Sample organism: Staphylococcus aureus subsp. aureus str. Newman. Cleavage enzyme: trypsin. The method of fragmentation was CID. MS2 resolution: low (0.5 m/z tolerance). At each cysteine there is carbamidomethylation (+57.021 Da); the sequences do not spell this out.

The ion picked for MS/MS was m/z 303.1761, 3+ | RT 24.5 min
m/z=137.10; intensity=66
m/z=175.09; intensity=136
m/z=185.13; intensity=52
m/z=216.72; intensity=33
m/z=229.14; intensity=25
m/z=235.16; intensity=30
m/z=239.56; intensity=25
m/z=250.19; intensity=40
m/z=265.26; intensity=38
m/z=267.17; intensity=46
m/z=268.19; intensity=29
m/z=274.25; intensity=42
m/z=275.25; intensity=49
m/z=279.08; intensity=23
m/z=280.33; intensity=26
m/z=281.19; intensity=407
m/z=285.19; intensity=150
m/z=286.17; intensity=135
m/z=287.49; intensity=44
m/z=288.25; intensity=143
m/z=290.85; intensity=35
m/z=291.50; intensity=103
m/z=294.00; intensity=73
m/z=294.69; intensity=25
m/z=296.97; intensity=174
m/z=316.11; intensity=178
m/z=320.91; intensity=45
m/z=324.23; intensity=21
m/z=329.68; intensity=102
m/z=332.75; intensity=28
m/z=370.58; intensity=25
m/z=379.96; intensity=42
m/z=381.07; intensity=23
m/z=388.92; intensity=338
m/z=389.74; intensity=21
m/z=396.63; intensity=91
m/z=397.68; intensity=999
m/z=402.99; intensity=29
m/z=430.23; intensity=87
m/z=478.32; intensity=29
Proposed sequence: LK(+8.01)VENMR(+10.01) 99%
PTMs: a heavy SILAC label on K2 and a heavy SILAC label on R7
Molecular formula: C25[13C]12H68N6[15N]6O11S
Calculated mass: 906.5076 Da
Precursor mass error: -1.2 ppm
Bond coverage: 6 of 6
Protein match: Uncharacterized protein SAV1226 (SAV1226, Q99UP2)
Position in protein: 304-310
Organism: Staphylococcus aureus
Measured neutral mass: 906.506 Da
Order not fixed by the main ion series: none
Fragment matches:
175.09,b(3)++
185.13,y(1)
250.19,b(2)
296.97,b(5)++
316.11,y(2)
329.68,y(5)++
388.92,y(6)-H2O++
397.68,y(6)++
430.23,y(3)
478.32,b(4)